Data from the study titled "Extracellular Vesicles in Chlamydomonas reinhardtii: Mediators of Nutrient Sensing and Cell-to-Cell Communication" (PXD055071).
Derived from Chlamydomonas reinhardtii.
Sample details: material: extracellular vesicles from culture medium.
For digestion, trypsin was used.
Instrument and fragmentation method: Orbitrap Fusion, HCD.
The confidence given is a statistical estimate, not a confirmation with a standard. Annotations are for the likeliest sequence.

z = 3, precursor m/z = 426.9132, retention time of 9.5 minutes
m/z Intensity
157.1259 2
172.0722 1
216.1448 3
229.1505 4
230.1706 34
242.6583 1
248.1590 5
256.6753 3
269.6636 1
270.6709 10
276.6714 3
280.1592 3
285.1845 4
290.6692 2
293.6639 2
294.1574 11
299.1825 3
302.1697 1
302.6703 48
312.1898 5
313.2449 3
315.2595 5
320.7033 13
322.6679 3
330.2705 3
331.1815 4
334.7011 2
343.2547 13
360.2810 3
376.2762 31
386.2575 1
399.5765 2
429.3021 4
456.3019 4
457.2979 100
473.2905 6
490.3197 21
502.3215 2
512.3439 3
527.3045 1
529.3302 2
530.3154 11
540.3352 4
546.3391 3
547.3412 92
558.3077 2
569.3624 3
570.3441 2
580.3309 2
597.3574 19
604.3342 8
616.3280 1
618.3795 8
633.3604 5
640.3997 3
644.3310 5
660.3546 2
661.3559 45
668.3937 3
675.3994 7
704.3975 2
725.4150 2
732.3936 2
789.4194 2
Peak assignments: 376.2762 [y1] | 490.3197 [y2] | 547.3412 [y3] | 618.3795 [y4] | 675.3994 [y5] | 343.2547 [b1] | 457.2979 [b2] | 604.3342 [b3] | 661.3559 [b4] | 732.3936 [b5] | 789.4194 [b6] | 473.2905 [y2-NH3] | 529.3302 [y3-H2O] | 530.3154 [y3-NH3] | 540.3352 [b3-CH4SO] | 597.3574 [b4-CH4SO] | 644.3310 [b4-NH3] | 668.3937 [b5-CH4SO] | 725.4150 [b6-CH4SO] | 315.2595 [a1] | 429.3021 [a2] | 633.3604 [a4] | 704.3975 [a5] | 172.0722 [GN internal] | 230.1706 [intact tag]
Top hit: [TMT6plex]-INM[Oxidation]GAGNK[TMT6plex]
Confidence: 0.99
Mods: a TMT 6/10/11-plex tag on the N-terminus, oxidation on M3 and a TMT 6/10/11-plex tag on K8; Error: +0.8 ppm; Explained intensity: 71%; Cleavages seen: 7 of 7; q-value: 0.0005; Protein match: Vegetative cell wall protein gp1 (GP1, Q9FPQ6)